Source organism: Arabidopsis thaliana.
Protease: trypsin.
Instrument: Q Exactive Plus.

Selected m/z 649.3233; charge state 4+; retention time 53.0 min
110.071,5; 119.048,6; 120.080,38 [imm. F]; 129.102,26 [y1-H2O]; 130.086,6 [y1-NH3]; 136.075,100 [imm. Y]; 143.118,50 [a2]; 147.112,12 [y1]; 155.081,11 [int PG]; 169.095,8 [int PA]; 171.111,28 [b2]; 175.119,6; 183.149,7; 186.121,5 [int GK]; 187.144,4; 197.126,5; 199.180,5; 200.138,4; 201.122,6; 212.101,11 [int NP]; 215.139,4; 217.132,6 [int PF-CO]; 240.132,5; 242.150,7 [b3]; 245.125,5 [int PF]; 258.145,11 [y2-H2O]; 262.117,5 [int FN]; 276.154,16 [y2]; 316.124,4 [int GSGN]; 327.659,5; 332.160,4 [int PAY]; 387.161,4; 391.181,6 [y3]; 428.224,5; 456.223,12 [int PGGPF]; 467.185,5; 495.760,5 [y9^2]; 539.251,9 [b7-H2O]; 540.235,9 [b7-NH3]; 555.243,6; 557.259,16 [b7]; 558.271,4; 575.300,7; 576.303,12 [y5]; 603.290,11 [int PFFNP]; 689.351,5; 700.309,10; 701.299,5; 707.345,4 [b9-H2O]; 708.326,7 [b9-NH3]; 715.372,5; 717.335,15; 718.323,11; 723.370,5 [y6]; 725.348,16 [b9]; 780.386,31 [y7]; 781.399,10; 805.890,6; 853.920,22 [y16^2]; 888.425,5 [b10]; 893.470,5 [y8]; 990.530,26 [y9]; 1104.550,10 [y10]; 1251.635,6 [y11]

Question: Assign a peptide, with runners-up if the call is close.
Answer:
#1 GLAGSGNPAYPGGPFFNPLGFGKDEK, 0.99

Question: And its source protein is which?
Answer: Photosystem I chlorophyll a/b-binding protein 3-1, chloroplastic (LHCA3, Q9SY97), residues 191 to 216.